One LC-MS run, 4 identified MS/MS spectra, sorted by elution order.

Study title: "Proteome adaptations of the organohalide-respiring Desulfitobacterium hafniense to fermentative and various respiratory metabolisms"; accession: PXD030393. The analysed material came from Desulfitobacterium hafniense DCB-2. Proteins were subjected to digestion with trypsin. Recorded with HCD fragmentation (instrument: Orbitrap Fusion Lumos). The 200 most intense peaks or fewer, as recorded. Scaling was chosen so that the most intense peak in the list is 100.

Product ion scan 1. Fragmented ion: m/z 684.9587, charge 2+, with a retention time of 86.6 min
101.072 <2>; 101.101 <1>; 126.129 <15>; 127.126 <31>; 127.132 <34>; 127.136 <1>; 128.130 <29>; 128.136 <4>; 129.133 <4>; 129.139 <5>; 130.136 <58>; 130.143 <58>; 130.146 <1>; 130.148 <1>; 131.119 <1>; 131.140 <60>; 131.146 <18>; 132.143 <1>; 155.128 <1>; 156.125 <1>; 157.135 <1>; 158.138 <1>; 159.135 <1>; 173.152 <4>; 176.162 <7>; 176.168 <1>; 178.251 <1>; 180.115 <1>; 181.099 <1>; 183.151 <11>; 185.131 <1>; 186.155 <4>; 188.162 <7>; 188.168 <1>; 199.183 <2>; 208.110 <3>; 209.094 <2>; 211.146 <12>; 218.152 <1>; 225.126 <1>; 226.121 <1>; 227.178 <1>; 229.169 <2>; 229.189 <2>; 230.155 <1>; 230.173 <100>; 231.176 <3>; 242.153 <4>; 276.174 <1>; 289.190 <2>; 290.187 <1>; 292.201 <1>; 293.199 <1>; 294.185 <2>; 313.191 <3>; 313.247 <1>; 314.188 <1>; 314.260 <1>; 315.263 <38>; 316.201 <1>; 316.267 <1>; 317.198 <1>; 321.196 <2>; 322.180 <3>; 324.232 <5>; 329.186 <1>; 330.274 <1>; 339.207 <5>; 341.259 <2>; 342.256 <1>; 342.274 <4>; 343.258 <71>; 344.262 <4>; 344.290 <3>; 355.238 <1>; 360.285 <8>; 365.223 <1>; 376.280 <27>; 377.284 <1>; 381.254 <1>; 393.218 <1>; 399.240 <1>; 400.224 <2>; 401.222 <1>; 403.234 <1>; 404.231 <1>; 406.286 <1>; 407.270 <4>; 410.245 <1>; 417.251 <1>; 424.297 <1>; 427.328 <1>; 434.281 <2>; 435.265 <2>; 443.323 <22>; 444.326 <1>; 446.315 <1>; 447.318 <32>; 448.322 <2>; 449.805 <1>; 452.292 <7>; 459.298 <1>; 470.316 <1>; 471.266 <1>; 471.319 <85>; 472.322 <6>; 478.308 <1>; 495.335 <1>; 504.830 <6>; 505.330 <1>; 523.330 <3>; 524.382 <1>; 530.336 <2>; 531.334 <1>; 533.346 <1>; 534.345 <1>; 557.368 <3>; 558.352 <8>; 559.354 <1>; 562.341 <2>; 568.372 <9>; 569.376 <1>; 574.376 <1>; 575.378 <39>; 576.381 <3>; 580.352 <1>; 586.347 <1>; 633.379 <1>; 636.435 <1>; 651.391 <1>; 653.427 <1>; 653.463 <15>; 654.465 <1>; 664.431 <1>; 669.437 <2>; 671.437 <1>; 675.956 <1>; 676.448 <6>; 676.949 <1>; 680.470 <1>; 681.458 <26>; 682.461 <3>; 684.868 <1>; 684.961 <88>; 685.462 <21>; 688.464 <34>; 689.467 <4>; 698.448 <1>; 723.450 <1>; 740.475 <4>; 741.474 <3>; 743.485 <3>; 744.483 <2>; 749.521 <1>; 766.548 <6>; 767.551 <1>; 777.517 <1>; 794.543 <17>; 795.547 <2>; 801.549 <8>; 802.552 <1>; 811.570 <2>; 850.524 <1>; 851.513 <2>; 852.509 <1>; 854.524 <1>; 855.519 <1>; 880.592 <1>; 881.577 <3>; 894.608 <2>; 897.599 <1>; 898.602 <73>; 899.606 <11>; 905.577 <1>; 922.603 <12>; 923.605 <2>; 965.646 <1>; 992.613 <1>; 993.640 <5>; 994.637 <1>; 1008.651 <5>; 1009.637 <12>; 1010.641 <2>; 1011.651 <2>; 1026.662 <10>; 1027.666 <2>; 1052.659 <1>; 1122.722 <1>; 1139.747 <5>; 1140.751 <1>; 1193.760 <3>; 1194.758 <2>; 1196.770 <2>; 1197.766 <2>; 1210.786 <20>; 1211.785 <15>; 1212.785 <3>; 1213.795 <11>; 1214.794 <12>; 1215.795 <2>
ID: (tmt)-LQPIIQAK(tmt) (99%)
Monoisotopic mass: 1367.8906 Da
Fragment ions: 376.280 -> y1, 447.318 -> y2, 575.378 -> y3, 688.464 -> y4, 801.549 -> y5, 898.602 -> y6, 449.805 -> y6^2+, 1026.662 -> y7, 343.258 -> b1, 471.319 -> b2, 568.372 -> b3, 681.458 -> b4, 794.543 -> b5, 922.603 -> b6, 993.640 -> b7, 557.368 -> y3-H2O, 558.352 -> y3-NH3, 671.437 -> y4-NH3, 881.577 -> y6-NH3, 1009.637 -> y7-NH3, 664.431 -> b4-NH3, 777.517 -> b5-NH3, 905.577 -> b6-NH3, 315.263 -> a1, 443.323 -> a2, 653.463 -> a4, 766.548 -> a5, 894.608 -> a6, 965.646 -> a7, 675.956 -> parent-H2O^2+, 676.448 -> parent-NH3^2+, 684.961 -> parent^2+, 183.151 -> int PI-CO, 199.183 -> int II-CO, 211.146 -> int PI, 226.121 -> int QP, 227.178 -> int II, 242.153 -> int IQ, 313.191 -> int IQA, 324.232 -> int PII, 339.207 -> int QPI, 355.238 -> int IIQ, 452.292 -> int QPII, 523.330 -> int PIIQA, 101.072 -> immonium Q, 230.173 -> intact tag, 126.129 -> reporter ion, 127.126 -> reporter ion, 127.132 -> reporter ion, 127.136 -> reporter ion, 128.130 -> reporter ion, 128.136 -> reporter ion, 129.133 -> reporter ion, 129.139 -> reporter ion, 130.136 -> reporter ion, 130.143 -> reporter ion, 130.146 -> reporter ion, 130.148 -> reporter ion, 131.140 -> reporter ion, 131.146 -> reporter ion, 132.143 -> reporter ion isotope, 231.176 -> intact tag isotope, 316.267 -> a1 isotope, 344.262 -> b1 isotope, 377.284 -> y1 isotope, 444.326 -> a2 isotope, 448.322 -> y2 isotope, 472.322 -> b2 isotope, 559.354 -> y3-NH3 isotope, 569.376 -> b3 isotope, 576.381 -> y3 isotope, 654.465 -> a4 isotope, 676.949 -> parent-NH3^2+ isotope, 682.461 -> b4 isotope, 685.462 -> parent^2+ isotope, 689.467 -> y4 isotope, 767.551 -> a5 isotope, 795.547 -> b5 isotope, 802.552 -> y5 isotope, 899.606 -> y6 isotope, 923.605 -> b6 isotope, 994.637 -> b7 isotope, 1010.641 -> y7-NH3 isotope, 1011.651 -> y7-NH3 2nd isotope, 1027.666 -> y7 isotope

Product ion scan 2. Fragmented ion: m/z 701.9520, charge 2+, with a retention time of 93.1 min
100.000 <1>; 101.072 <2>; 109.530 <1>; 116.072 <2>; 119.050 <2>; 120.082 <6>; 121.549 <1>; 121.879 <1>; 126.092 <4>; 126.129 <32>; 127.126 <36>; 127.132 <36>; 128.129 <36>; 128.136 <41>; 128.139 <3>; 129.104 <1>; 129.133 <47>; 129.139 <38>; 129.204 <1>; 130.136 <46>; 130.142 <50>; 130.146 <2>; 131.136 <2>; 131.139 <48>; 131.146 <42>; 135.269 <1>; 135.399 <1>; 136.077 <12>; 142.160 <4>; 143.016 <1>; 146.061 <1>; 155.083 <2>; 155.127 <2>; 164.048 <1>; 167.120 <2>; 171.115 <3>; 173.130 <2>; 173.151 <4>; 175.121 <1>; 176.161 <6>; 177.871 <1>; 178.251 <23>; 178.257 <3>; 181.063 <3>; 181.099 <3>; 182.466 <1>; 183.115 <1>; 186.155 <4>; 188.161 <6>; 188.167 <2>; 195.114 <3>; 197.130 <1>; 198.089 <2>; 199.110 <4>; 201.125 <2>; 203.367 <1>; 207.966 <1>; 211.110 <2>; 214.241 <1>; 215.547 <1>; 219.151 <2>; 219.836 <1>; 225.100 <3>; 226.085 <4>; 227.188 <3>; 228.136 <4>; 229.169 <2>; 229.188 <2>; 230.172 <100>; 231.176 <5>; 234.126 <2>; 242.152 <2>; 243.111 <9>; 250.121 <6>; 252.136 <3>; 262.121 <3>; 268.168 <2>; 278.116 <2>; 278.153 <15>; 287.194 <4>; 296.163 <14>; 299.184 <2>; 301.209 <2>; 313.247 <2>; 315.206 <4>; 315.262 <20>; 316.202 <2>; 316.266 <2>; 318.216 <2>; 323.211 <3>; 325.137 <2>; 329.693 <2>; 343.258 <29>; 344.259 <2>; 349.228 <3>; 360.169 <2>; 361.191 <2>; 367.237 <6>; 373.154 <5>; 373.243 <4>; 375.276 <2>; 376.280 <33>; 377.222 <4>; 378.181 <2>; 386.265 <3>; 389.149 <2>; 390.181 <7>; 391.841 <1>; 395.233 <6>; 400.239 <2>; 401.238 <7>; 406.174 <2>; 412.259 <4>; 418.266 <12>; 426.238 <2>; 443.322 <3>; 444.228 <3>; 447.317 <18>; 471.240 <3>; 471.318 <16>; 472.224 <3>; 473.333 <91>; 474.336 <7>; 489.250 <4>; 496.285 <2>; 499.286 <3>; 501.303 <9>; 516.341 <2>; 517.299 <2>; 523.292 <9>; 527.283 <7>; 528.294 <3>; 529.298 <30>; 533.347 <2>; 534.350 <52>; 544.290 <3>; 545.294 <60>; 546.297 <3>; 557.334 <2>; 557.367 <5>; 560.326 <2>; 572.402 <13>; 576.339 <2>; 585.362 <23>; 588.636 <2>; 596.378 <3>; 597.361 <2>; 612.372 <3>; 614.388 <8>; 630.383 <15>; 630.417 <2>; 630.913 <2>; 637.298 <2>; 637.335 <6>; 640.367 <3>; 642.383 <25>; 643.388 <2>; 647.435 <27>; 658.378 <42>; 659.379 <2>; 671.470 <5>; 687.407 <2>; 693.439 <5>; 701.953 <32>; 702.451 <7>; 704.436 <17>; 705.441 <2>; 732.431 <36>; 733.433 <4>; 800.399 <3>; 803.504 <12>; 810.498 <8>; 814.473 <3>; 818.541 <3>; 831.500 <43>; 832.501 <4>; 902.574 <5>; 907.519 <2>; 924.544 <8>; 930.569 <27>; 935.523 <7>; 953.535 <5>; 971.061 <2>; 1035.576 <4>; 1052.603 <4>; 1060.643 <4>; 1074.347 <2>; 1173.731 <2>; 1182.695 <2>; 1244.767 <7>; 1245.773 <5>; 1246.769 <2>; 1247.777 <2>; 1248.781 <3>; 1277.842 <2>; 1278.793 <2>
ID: (tmt)-IQNFVVPK(tmt) (99%)
Monoisotopic mass: 1401.8750 Da
Fragment ions: 376.280 -> y1, 473.333 -> y2, 572.402 -> y3, 671.470 -> y4, 818.541 -> y5, 1060.643 -> y7, 343.258 -> b1, 471.318 -> b2, 585.362 -> b3, 732.431 -> b4, 831.500 -> b5, 930.569 -> b6, 814.473 -> b5-NH3, 315.262 -> a1, 443.322 -> a2, 557.367 -> a3, 704.436 -> a4, 803.504 -> a5, 902.574 -> a6, 693.439 -> parent-NH3^2+, 701.953 -> parent^2+, 361.191 -> int NFV, 390.181 -> int QNF, 489.250 -> int QNFV, 101.072 -> immonium Q, 120.082 -> immonium F, 230.172 -> intact tag, 126.129 -> reporter ion, 127.126 -> reporter ion, 127.132 -> reporter ion, 128.129 -> reporter ion, 128.136 -> reporter ion, 128.139 -> reporter ion, 129.133 -> reporter ion, 129.139 -> reporter ion, 130.136 -> reporter ion, 130.142 -> reporter ion, 130.146 -> reporter ion, 131.136 -> reporter ion, 131.139 -> reporter ion, 131.146 -> reporter ion, 231.176 -> intact tag isotope, 316.266 -> a1 isotope, 344.259 -> b1 isotope, 474.336 -> y2 isotope, 702.451 -> parent^2+ isotope, 705.441 -> a4 isotope, 733.433 -> b4 isotope, 832.501 -> b5 isotope

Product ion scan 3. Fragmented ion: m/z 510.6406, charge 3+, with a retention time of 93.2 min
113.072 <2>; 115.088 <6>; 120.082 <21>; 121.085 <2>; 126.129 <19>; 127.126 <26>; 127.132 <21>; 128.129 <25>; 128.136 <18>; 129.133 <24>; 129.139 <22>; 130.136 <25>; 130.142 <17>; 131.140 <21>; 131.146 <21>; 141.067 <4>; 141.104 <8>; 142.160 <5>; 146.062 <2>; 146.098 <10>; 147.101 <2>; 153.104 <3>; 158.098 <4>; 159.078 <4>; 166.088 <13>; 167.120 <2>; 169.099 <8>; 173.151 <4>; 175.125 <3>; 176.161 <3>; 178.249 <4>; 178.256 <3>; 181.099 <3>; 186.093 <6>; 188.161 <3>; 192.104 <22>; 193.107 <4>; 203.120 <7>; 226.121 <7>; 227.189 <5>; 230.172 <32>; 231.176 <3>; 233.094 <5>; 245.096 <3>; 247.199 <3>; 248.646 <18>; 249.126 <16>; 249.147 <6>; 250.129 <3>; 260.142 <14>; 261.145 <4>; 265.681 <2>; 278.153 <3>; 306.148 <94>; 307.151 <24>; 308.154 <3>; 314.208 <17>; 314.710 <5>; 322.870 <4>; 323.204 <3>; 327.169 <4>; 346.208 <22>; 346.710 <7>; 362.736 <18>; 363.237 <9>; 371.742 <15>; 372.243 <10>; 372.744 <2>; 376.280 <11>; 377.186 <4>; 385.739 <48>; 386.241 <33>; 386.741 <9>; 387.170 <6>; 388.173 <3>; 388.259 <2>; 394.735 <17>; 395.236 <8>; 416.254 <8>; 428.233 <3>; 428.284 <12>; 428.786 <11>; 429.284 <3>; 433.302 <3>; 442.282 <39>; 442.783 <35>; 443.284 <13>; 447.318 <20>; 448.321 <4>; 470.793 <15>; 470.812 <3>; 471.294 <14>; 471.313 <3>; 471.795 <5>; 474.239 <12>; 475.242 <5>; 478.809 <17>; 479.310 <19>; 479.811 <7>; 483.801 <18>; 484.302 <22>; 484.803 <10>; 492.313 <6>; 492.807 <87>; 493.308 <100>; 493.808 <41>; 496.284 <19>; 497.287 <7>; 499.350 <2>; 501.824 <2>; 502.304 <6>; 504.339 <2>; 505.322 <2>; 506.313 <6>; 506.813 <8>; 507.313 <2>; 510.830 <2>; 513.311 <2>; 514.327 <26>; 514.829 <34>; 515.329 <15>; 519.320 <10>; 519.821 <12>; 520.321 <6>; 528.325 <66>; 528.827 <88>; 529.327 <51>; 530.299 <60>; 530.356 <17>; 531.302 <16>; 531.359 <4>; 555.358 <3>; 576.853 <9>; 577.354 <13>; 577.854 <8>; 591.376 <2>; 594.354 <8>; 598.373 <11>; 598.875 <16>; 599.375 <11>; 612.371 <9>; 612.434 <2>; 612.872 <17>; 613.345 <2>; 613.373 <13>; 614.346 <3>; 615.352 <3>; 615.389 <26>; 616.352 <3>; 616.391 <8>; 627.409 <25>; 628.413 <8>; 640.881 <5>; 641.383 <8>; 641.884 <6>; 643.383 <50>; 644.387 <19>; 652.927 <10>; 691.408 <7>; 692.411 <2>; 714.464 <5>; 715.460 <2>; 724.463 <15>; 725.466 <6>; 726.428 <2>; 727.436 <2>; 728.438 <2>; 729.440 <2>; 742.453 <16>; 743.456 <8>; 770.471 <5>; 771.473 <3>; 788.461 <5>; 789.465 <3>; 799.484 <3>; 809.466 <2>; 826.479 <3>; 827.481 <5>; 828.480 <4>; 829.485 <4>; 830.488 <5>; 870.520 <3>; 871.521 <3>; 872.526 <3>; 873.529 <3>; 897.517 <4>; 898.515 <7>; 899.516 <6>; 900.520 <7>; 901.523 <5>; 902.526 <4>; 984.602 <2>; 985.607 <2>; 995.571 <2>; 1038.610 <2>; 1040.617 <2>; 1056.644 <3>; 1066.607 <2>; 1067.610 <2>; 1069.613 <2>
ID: (tmt)-WNLVPPM(ox)AK(tmt) (99%)
Monoisotopic mass: 1528.8842 Da
Fragment ions: 376.280 -> y1, 447.318 -> y2, 594.354 -> y3, 691.408 -> y4, 346.208 -> y4^2+, 788.461 -> y5, 394.735 -> y5^2+, 416.254 -> b1, 530.299 -> b2, 643.383 -> b3, 742.453 -> b4, 530.356 -> y3-CH4SO, 627.409 -> y4-CH4SO, 314.208 -> y4-CH4SO^2+, 724.463 -> y5-CH4SO, 362.736 -> y5-CH4SO^2+, 388.259 -> a1, 502.304 -> a2, 615.389 -> a3, 230.172 -> intact tag, 126.129 -> reporter ion, 127.126 -> reporter ion, 127.132 -> reporter ion, 128.129 -> reporter ion, 128.136 -> reporter ion, 129.133 -> reporter ion, 129.139 -> reporter ion, 130.136 -> reporter ion, 130.142 -> reporter ion, 131.140 -> reporter ion, 131.146 -> reporter ion, 231.176 -> intact tag isotope, 314.710 -> y4-CH4SO^2+ isotope, 346.710 -> y4^2+ isotope, 363.237 -> y5-CH4SO^2+ isotope, 395.236 -> y5^2+ isotope, 448.321 -> y2 isotope, 531.302 -> b2 isotope, 531.359 -> y3-CH4SO isotope, 616.391 -> a3 isotope, 628.413 -> y4-CH4SO isotope, 644.387 -> b3 isotope, 692.411 -> y4 isotope, 725.466 -> y5-CH4SO isotope, 743.456 -> b4 isotope, 789.465 -> y5 isotope

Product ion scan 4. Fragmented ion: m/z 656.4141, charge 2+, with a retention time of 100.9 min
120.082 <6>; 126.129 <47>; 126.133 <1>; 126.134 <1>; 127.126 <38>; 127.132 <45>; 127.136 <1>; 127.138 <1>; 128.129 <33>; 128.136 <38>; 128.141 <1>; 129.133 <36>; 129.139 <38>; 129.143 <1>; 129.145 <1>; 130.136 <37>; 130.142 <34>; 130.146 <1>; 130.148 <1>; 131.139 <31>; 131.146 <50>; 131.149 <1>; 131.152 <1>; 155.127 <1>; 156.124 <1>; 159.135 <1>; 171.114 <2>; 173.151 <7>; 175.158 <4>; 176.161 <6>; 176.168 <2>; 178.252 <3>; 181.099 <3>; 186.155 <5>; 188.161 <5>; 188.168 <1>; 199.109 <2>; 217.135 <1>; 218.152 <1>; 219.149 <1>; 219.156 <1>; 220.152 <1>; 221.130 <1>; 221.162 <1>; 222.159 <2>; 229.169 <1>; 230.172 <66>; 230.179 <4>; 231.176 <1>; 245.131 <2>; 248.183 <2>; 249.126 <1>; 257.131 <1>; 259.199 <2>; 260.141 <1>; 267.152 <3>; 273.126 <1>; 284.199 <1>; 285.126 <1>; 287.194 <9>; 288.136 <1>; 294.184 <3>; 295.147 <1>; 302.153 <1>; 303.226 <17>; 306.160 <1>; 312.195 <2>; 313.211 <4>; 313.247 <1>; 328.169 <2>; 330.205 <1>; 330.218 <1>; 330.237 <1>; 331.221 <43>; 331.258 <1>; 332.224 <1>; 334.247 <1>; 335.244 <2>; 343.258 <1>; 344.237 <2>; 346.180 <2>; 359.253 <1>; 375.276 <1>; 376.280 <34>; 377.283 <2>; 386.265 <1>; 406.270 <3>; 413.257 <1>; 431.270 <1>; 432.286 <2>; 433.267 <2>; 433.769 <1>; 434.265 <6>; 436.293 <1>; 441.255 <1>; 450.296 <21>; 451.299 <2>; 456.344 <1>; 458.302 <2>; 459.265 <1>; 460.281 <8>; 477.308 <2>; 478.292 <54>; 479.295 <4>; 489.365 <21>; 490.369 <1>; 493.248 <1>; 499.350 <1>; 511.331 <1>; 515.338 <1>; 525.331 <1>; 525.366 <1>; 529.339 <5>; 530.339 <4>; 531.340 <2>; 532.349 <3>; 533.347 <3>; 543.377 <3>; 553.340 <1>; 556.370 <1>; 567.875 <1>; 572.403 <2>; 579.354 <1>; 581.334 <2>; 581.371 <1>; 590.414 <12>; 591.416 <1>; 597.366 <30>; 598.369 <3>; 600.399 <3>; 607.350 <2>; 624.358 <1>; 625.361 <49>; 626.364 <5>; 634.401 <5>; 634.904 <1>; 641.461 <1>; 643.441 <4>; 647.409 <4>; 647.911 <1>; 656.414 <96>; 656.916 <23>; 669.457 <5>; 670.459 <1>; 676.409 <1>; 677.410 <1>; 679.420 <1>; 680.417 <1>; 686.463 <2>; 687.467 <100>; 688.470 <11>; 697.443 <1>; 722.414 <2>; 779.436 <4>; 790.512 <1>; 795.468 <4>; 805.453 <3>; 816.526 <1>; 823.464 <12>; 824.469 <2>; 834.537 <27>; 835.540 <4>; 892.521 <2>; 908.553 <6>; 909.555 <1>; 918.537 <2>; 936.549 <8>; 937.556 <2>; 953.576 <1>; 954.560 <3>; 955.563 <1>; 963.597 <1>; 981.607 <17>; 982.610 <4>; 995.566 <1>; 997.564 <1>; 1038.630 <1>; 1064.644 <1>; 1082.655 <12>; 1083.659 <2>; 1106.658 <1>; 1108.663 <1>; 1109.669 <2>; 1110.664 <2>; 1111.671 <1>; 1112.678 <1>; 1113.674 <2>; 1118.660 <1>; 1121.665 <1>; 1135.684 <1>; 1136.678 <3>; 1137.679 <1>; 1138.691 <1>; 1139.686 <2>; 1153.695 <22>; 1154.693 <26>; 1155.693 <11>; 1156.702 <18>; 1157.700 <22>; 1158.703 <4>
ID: (tmt)-TFFPTLK(tmt) (99%)
Monoisotopic mass: 1310.8004 Da
Fragment ions: 376.280 -> y1, 489.365 -> y2, 590.414 -> y3, 687.467 -> y4, 344.237 -> y4^2+, 834.537 -> y5, 981.607 -> y6, 331.221 -> b1, 478.292 -> b2, 625.361 -> b3, 722.414 -> b4, 823.464 -> b5, 936.549 -> b6, 359.253 -> y1-NH3, 572.403 -> y3-H2O, 669.457 -> y4-H2O, 816.526 -> y5-H2O, 963.597 -> y6-H2O, 460.281 -> b2-H2O, 607.350 -> b3-H2O, 805.453 -> b5-H2O, 918.537 -> b6-H2O, 303.226 -> a1, 450.296 -> a2, 597.366 -> a3, 795.468 -> a5, 908.553 -> a6, 647.409 -> parent-H2O^2+, 656.414 -> parent^2+, 171.114 -> int PT-CO, 181.099 -> int PT-H2O, 199.109 -> int PT, 217.135 -> int FP-CO, 245.131 -> int FP, 267.152 -> int FF-CO, 294.184 -> int PTL-H2O, 295.147 -> int FF, 312.195 -> int PTL, 328.169 -> int FPT-H2O, 346.180 -> int FPT, 459.265 -> int FPTL, 493.248 -> int FFPT, 120.082 -> immonium F, 230.172 -> intact tag, 126.129 -> reporter ion, 126.133 -> reporter ion, 126.134 -> reporter ion, 127.126 -> reporter ion, 127.132 -> reporter ion, 127.136 -> reporter ion, 127.138 -> reporter ion, 128.129 -> reporter ion, 128.136 -> reporter ion, 128.141 -> reporter ion, 129.133 -> reporter ion, 129.139 -> reporter ion, 129.143 -> reporter ion, 129.145 -> reporter ion, 130.136 -> reporter ion, 130.142 -> reporter ion, 130.146 -> reporter ion, 130.148 -> reporter ion, 131.139 -> reporter ion, 131.146 -> reporter ion, 131.149 -> reporter ion, 131.152 -> reporter ion, 231.176 -> intact tag isotope, 332.224 -> b1 isotope, 377.283 -> y1 isotope, 451.299 -> a2 isotope, 479.295 -> b2 isotope, 490.369 -> y2 isotope, 591.416 -> y3 isotope, 598.369 -> a3 isotope, 626.364 -> b3 isotope, 647.911 -> parent-H2O^2+ isotope, 656.916 -> parent^2+ isotope, 670.459 -> y4-H2O isotope, 688.470 -> y4 isotope, 824.469 -> b5 isotope, 835.540 -> y5 isotope, 909.555 -> a6 isotope, 937.556 -> b6 isotope, 982.610 -> y6 isotope